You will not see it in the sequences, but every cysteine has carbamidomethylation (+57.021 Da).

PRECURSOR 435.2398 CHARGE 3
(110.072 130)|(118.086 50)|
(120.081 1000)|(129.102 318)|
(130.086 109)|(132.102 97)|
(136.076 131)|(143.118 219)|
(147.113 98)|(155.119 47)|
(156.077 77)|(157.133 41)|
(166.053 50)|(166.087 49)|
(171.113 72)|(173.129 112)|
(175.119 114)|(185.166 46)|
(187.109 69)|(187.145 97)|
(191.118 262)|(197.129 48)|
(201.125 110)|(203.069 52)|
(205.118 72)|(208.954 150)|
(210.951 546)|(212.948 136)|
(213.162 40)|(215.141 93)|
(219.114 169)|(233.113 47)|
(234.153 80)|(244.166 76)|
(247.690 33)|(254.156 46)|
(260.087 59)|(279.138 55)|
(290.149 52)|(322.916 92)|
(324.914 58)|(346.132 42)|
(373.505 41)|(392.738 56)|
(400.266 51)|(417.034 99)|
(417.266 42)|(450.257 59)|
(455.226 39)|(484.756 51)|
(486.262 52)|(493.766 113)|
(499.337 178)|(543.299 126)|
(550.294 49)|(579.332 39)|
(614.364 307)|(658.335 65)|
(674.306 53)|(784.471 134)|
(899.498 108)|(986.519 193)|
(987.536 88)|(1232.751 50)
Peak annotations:
120.081: imm F
129.102: y1-H2O
130.086: y1-NH3
143.118: internal AV-CO
147.113: y1
171.113: internal AV
187.109: internal VS
191.118: a2
203.069: internal SD
219.114: b2
244.166: y2
260.087: internal SDG
392.738: y7^2
400.266: y3
450.257: y8^2
484.756: y9-H2O^2
493.766: y9^2
499.337: y4
543.299: y10^2
614.364: y5
784.471: y7
899.498: y8
986.519: y9
Best match: FAVSDGLDVRPK [firm, 99%]
PTMs: none
Molecular formula: C58H94N16O18
Theoretical neutral mass: 1302.6932 Da
Cleavages seen: 9 of 11
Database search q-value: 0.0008
Protein: Solute carrier family 25 member 32 (slc25a32b, Q5CZP1)

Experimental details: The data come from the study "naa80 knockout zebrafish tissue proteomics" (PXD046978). Species sampled: Danio rerio. Experimental condition: material: gut; genotype: wild type. Protease used: trypsin. Setup: Orbitrap Exploris 480, HCD.